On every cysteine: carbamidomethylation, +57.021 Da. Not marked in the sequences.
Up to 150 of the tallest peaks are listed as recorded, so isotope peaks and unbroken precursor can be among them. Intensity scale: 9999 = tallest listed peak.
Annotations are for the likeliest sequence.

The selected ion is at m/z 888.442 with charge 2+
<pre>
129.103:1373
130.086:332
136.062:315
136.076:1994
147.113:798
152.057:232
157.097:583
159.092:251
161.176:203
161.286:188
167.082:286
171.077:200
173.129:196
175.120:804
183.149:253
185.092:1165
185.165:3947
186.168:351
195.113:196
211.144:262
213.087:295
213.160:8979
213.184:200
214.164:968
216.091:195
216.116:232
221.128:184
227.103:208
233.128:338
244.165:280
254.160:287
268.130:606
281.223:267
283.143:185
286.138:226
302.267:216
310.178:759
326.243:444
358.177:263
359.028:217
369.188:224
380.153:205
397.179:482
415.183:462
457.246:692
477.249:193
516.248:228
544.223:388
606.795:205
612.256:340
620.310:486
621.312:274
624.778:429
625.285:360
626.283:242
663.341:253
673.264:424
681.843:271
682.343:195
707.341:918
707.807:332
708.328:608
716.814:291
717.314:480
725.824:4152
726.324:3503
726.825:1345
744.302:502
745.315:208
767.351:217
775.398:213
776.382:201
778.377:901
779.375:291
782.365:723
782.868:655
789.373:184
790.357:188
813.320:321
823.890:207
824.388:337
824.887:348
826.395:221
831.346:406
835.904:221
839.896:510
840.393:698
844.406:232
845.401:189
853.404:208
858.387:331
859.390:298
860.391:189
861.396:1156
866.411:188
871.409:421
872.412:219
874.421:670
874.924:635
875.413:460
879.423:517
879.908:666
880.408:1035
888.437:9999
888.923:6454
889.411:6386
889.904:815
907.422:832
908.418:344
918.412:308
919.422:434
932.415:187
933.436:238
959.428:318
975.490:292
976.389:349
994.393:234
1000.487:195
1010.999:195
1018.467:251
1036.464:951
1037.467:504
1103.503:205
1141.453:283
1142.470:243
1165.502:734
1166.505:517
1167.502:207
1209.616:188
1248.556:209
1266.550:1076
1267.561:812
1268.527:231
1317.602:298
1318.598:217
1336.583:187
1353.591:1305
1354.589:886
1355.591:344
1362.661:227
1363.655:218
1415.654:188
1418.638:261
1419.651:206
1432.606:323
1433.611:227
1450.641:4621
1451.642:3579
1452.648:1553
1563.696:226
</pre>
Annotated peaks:
129.103 y1-H2O
130.086 y1-NH3
136.076 imm Y
147.113 y1
157.097 int(PS-CO)
167.082 int(PS-H2O)
183.149 int(IP-CO)
185.092 int(PS)
185.165 a2
186.168 a2 iso1
211.144 int(IP)
213.160 b2
214.164 b2 iso1
268.130 int(PST-H2O)
286.138 int(PST)
310.178 y2
326.243 b3
415.183 int(PSTE)
457.246 y3
544.223 int(PSTEE)
620.310 y4
621.312 y4 iso1
624.778 y10-H2O++
625.285 y10-H2O++ iso1
673.264 int(PSTEEE)
707.341 y5
716.814 y12-H2O++
717.314 y12-NH3++
725.824 y12++
726.324 y12++ iso1
726.825 y12++ iso2
778.377 y6
779.375 y6 iso1
782.365 y13++
782.868 y13++ iso1
888.437 precursor++
907.422 y7
908.418 y7 iso1
1036.464 y8
1037.467 y8 iso1
1165.502 y9
1166.505 y9 iso1
1167.502 y9 iso2
1266.550 y10
1267.561 y10 iso1
1353.591 y11
1354.589 y11 iso1
1355.591 y11 iso2
1450.641 y12
1451.642 y12 iso1
1452.648 y12 iso2
Putative IDs:
1) VLIPSTEEEASYFYK	very high
Modifications: none
Explained intensity: 62%

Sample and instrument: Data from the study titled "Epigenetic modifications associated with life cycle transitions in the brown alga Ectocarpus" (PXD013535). Source organism: Ectocarpus siliculosus. Sample details: strain: Ec32; material: histones from isolated nuclei; extract: acid-extracted histones, SDS-PAGE gel band, protease digest. The enzyme used for digestion was trypsin. Spectra were acquired by HCD fragmentation; the instrument was Q Exactive HF-X.